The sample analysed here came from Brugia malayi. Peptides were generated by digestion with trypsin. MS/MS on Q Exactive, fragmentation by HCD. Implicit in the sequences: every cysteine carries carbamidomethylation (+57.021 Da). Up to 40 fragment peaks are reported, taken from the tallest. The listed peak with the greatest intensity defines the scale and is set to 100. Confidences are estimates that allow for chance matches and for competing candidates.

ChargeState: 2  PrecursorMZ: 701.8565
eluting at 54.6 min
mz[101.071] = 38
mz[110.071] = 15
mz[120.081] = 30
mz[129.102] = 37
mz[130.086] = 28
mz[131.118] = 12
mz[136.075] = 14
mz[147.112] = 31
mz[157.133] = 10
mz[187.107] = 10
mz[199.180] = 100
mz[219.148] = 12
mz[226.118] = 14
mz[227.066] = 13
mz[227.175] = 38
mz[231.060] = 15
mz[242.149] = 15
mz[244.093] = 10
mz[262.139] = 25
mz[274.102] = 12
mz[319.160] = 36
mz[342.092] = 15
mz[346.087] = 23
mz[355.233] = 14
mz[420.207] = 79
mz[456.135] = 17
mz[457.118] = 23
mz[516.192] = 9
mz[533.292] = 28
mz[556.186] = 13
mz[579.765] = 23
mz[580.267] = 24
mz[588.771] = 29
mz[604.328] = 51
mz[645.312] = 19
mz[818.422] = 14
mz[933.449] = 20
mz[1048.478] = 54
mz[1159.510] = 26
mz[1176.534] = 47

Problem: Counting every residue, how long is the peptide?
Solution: Residues: 13.

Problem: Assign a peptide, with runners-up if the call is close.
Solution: ILQDDDVAITGDK (confidence 99%)

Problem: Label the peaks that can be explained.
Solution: 147.112: y1, 262.139: y2, 319.160: y3, 420.207: y4, 533.292: y5, 604.328: y6, 818.422: y8, 933.449: y9, 1048.478: y10, 1176.534: y11, 588.771: y11²⁺, 645.312: y12²⁺, 227.175: b2, 355.233: b3, 129.102: y1-H2O, 130.086: y1-NH3, 1159.510: y11-NH3, 579.765: y11-H2O²⁺, 199.180: a2, 231.060: internal DD, 242.149: internal LQ, 244.093: internal QD, 274.102: internal TGD, 346.087: internal DDD, 101.071: imm(Q), 580.267: y11-H2O²⁺ 13C

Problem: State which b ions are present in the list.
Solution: b2 and b3.

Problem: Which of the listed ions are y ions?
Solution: y1, y2, y3, y4, y5, y6, y8, y9, y10, y11 and y12.

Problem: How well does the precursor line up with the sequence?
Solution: m/z (calc) = 701.8566; error = -0.2 ppm.